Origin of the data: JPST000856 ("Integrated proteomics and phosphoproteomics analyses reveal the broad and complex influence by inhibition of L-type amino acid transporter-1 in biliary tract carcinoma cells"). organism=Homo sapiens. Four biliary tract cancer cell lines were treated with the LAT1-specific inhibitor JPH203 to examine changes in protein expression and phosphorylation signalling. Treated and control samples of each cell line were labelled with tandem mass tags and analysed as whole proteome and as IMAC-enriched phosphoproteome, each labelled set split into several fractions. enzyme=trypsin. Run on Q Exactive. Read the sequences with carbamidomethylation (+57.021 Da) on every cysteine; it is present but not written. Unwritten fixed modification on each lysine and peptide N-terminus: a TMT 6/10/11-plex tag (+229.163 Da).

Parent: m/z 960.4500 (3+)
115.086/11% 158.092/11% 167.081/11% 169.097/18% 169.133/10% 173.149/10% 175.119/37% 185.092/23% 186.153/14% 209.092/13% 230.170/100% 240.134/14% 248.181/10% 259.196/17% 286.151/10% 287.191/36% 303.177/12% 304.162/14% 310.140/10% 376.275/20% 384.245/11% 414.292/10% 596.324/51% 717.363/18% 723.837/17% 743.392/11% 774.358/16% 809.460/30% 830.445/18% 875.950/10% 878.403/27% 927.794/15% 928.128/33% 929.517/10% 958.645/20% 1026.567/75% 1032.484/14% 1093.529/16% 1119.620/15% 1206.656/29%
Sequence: GPPDFSSDEEREPT[Phospho]PVLGSGAAAAGR
Est. probability: 0.99
Close rivals: -
Modified residues: phosphorylation on T14; Elemental formula: C116[13C]4H189N33[15N]O46P; Calculated monoisotopic mass: 2878.3337 Da; Error: -1.9 ppm; Cleavages seen: 12 of 25; From protein: Lamina-associated polypeptide 2, isoform alpha (TMPO, P42166); Position in protein: 61-86; Species: Homo sapiens; Order taken from the database: P3-D4, S6-D8, E9-R11, E12-T14, G18-A23, A24-G25
Matched peaks: 230.170 [tag ion], 1026.567 [y(12)], 596.324 [b(4)], 175.119 [y(1)], 287.191 [b(1)], 928.128 [prec-H3PO4³⁺ iso1], 1206.656 [y(14)-H3PO4], 878.403 [b(14)-H3PO4²⁺], 830.445 [y(10)], 717.363 [y(9)], 723.837 [b(11)²⁺], 259.196 [a(1)], 1093.529 [y(22)-H3PO4²⁺], 927.794 [prec-H3PO4³⁺], 1032.484 [b(8)], 303.177 [y(3)], 158.092 [y(1)-NH3], 384.245 [b(2)], 743.392 [b(5)], 929.517 [y(11)], 310.140 [internal-PPD], 286.151 [y(3)-NH3]